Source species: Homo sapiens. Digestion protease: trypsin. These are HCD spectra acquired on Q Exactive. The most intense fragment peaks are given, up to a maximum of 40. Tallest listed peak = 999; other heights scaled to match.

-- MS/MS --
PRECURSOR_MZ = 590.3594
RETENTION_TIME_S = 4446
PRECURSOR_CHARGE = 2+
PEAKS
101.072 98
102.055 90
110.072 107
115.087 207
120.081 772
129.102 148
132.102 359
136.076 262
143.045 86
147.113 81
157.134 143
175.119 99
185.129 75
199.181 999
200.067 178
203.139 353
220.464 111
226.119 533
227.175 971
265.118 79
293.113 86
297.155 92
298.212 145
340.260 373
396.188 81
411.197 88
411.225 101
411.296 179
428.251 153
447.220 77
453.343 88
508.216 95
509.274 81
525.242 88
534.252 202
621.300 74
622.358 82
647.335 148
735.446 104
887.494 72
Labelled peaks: 101.072 immonium Q; 132.102 y1; 185.129 y2-H2O; 199.181 a2; 203.139 y2; 226.119 internal PQ; 227.175 b2; 297.155 internal PQA; 298.212 internal ILA; 340.260 b3; 411.225 y4-NH3; 411.296 internal IILA; 428.251 y4; 453.343 b4; 735.446 b8-NH3
Matches:
- LIILANGGPQAL	0.99
Calculated monoisotopic mass: 1178.7023 Da | Share of listed intensity explained: 57% | Bonds covered: 6 of 11 | Specificity: one end was not made by the enzyme | Order not shown by the fragments: A5-G8, P9-Q10